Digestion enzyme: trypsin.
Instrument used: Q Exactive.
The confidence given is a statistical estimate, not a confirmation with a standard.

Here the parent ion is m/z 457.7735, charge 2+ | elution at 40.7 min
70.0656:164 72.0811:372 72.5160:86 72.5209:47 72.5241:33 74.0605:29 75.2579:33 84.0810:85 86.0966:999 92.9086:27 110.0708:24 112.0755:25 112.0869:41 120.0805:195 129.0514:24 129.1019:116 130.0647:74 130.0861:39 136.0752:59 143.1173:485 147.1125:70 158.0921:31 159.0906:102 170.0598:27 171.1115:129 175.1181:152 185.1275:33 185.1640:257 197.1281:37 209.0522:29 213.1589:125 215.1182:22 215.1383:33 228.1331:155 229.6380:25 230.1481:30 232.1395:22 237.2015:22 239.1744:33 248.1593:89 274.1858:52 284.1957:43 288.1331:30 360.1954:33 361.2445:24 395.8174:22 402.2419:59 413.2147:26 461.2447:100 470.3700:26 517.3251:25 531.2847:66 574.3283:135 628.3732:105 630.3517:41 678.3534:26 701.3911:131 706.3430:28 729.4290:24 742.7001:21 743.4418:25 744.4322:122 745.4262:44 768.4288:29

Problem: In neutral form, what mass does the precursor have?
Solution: 913.532 Da; that is (m/z − 1.00728) times 2.

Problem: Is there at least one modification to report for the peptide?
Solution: No modification to report.

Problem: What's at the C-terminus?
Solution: Arginine [R].

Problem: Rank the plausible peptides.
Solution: GLGLLTNAR (secure)

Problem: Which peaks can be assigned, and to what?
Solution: 74.0605: imm T; 86.0966: imm L/I; 112.0869: imm R-NH3; 143.1173: a2; 158.0921: y1-NH3; 171.1115: b2; 175.1181: y1; 197.1281: internal LT-H2O; 215.1383: internal LT; 228.1331: b3; 284.1957: internal LGL; 360.1954: y3; 461.2447: y4; 574.3283: y5; 744.4322: y7

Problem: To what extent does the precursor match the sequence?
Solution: The calculated value is m/z 457.7745, and the resulting error is -2.3 ppm.